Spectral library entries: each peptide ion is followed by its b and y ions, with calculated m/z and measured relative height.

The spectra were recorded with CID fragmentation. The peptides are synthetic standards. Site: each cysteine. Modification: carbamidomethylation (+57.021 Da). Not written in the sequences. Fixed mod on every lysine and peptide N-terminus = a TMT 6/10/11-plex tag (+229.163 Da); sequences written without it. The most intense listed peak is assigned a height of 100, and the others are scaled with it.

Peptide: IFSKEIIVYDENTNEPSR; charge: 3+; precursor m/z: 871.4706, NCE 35
{301.648, 2} y5(2+),
{343.254, 12} b1,
{359.204, 18} y3,
{467.810, 11} b4(2+),
{473.715, 7} y8(2+),
{488.246, 3} y4,
{490.323, 7} b2,
{532.331, 94} b5(2+),
{577.355, 4} b3,
{588.873, 70} b6(2+),
{602.289, 6} y5,
{612.760, 2} y10(2+),
{645.415, 62} b7(2+),
{694.950, 93} b8(2+),
{703.337, 7} y6,
{718.836, 2} y12(2+),
{775.378, 3} y13(2+),
{776.481, 24} b9(2+),
{817.380, 23} y7,
{833.995, 100} b10(2+),
{839.900, 28} y14(2+),
{898.516, 19} b11(2+),
{934.613, 2} b4,
{946.422, 48} y8,
{955.537, 13} b12(2+),
{1006.061, 3} b13(2+),
{1018.529, 6} y15(2+),
{1061.449, 24} y9,
{1062.045, 23} y16(2+),
{1063.655, 21} b5,
{1127.604, 43} b15(2+),
{1135.579, 35} y17(2+),
{1176.130, 1} b16(2+),
{1176.739, 7} b6,
{1219.646, 13} b17(2+),
{1224.513, 39} y10,
{1289.823, 6} b7,
{1323.581, 29} y11,
{1388.892, 4} b8,
{1436.665, 16} y12,
{1549.749, 6} y13,
{1551.955, 3} b9,
{1678.792, 1} y14

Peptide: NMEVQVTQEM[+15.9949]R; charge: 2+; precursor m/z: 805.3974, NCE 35
{604.296, 100} b3,
{703.365, 50} b4,
{831.423, 100} b5,
{930.492, 100} b6,
{1288.641, 100} b9

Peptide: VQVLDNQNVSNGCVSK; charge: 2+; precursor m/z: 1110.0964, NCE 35
{329.239, 6} b1,
{376.276, 8} y1,
{457.297, 25} b2,
{463.308, 15} y2,
{556.366, 23} b3,
{562.376, 6} y3,
{669.450, 21} b4,
{722.407, 5} y4,
{779.428, 28} y5,
{784.477, 100} b5,
{832.417, 1} y13(2+),
{881.951, 4} y14(2+),
{893.471, 15} y6,
{898.520, 12} b6,
{945.981, 3} y15(2+),
{980.503, 52} y7,
{1026.578, 14} b7,
{1079.572, 18} y8,
{1140.621, 14} b8,
{1193.615, 20} y9,
{1239.689, 31} b9,
{1321.673, 8} y10,
{1326.721, 9} b10,
{1435.716, 81} y11,
{1440.764, 11} b11,
{1497.786, 2} b12,
{1550.743, 23} y12,
{1657.817, 6} b13,
{1663.827, 18} y13,
{1756.885, 7} b14,
{1762.896, 6} y14,
{1843.917, 7} b15,
{1890.954, 4} y15

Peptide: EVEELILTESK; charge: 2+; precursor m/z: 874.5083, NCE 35
{359.213, 24} b1,
{376.276, 17} y1,
{458.281, 15} b2,
{463.308, 55} y2,
{587.324, 34} b3,
{592.350, 31} y3,
{693.398, 69} y4,
{716.366, 55} b4,
{806.482, 100} y5,
{829.450, 81} b5,
{919.566, 48} y6,
{942.535, 94} b6,
{1032.650, 27} y7,
{1055.619, 59} b7,
{1156.666, 18} b8,
{1161.693, 31} y8,
{1285.709, 11} b9,
{1290.735, 26} y9,
{1372.741, 9} b10,
{1389.804, 20} y10

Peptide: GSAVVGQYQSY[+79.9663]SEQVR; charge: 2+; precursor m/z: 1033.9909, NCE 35
{374.224, 22} b2,
{402.246, 17} y3,
{445.261, 55} b3,
{531.289, 3} y4,
{544.329, 89} b4,
{618.321, 15} y5,
{643.398, 86} b5,
{700.419, 19} b6,
{811.864, 3} y13(2+),
{828.478, 47} b7,
{847.383, 2} y14(2+),
{861.350, 10} y6,
{948.382, 32} y7,
{991.541, 34} b8,
{1119.600, 33} b9,
{1206.632, 10} b10,
{1239.504, 46} y9,
{1424.584, 100} y11,
{1449.661, 6} b11,
{1523.653, 57} y12,
{1536.693, 2} b12,
{1622.721, 18} y13,
{1665.736, 11} b13,
{1693.758, 7} y14,
{1780.790, 5} y15,
{1793.794, 9} b14,
{1892.863, 18} b15

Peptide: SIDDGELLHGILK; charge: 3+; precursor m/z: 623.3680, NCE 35
{376.276, 27} y1,
{398.766, 49} y5(2+),
{455.308, 6} y6(2+),
{489.360, 60} y2,
{511.850, 10} y7(2+),
{545.313, 13} b3,
{576.371, 2} y8(2+),
{602.444, 25} y3,
{604.882, 92} y9(2+),
{633.830, 32} b10(2+),
{659.465, 100} y4,
{660.340, 41} b4,
{662.395, 15} y10(2+),
{690.372, 54} b11(2+),
{717.362, 3} b5,
{719.909, 2} y11(2+),
{746.914, 12} b12(2+),
{776.451, 2} y12(2+),
{796.524, 23} y5,
{846.404, 22} b6,
{909.608, 2} y6,
{959.488, 26} b7,
{1072.572, 46} b8